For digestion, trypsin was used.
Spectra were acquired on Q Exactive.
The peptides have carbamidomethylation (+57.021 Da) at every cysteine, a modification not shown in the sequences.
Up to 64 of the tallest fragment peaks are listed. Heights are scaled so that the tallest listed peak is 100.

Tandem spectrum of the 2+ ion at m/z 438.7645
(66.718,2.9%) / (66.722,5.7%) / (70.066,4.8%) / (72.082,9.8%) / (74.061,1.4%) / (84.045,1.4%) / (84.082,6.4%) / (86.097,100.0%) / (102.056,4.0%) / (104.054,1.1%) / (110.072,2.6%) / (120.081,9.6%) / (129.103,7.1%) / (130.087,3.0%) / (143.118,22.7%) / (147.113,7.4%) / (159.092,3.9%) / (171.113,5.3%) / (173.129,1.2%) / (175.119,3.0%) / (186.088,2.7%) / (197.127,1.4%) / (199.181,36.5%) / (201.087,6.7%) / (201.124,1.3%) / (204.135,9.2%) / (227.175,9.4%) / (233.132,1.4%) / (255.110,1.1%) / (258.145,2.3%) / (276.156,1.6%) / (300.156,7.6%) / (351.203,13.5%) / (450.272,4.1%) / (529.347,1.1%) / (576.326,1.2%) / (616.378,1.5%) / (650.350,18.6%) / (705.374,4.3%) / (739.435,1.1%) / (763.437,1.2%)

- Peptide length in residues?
  8 amino acid residues.

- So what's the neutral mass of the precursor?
  875.514 Da. Working: subtract the proton mass 1.00728 from the m/z, then multiply by 2.

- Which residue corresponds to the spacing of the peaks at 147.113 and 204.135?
  The observed gap, 57.022, agrees with the residue mass of glycine (G), 57.021.

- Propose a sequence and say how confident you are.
  LIAEVFGK (prob. 0.99)

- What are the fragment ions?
  immonium V at 72.082 | immonium E-18 at 84.045 | immonium K-17 at 84.082 | immonium L/I at 86.097 | immonium E at 102.056 | immonium F at 120.081 | y1-18 at 129.103 | y1-17 at 130.087 | y1 at 147.113 | a2 at 199.181 | int(AE) at 201.087 | y2 at 204.135 | b2 at 227.175 | int(AEV) at 300.156 | y3 at 351.203 | y4 at 450.272 | y6 at 650.350 | y7 at 763.437

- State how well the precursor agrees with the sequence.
  By calculation the m/z is 438.7631, which means an error of +3.2 ppm.

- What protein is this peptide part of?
  Periplasmic binding protein (Pden_1168, A1B179), residues 174 to 181.

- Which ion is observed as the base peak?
  Identity of m/z 86.097: immonium L/I - the immonium ion of leucine or isoleucine.

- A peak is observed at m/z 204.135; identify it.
  The peak at m/z 204.135 belongs to y2, i.e. the last 2 residues (GK), charge 1+.